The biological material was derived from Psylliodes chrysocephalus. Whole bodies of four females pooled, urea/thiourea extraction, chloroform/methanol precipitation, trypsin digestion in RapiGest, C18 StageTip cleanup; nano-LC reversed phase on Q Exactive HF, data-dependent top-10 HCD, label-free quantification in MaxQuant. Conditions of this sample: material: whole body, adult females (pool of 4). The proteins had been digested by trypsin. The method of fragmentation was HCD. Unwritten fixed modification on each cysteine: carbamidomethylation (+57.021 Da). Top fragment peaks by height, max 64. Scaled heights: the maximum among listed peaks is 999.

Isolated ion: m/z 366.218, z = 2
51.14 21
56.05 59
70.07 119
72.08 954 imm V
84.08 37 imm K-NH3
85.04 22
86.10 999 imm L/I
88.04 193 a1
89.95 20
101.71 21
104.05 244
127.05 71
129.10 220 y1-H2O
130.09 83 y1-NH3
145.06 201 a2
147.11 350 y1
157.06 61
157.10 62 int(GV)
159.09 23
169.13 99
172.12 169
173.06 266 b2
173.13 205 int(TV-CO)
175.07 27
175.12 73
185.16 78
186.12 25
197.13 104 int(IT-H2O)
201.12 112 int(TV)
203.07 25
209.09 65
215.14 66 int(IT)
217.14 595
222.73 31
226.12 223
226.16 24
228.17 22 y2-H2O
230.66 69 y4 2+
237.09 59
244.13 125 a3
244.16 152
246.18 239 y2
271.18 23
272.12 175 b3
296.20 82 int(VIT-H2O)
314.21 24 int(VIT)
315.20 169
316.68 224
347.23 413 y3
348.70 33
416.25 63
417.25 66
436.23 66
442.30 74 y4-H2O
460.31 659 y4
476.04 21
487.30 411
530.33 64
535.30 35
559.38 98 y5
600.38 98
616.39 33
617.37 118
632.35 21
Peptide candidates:
- DGVITVK (0.99)
Modified residues: none | Calculated monoisotopic mass: 730.4225 Da | Matched intensity: 61% | Backbone bonds with an ion: 5 of 6 | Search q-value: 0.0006 | Protein: Heat shock protein 60 (PSYICH_LOCUS5793, A0A9P0CME0) | Residues: 196-202 | Organism: Psylliodes chrysocephalus | Residues the ladder does not order: D1-G2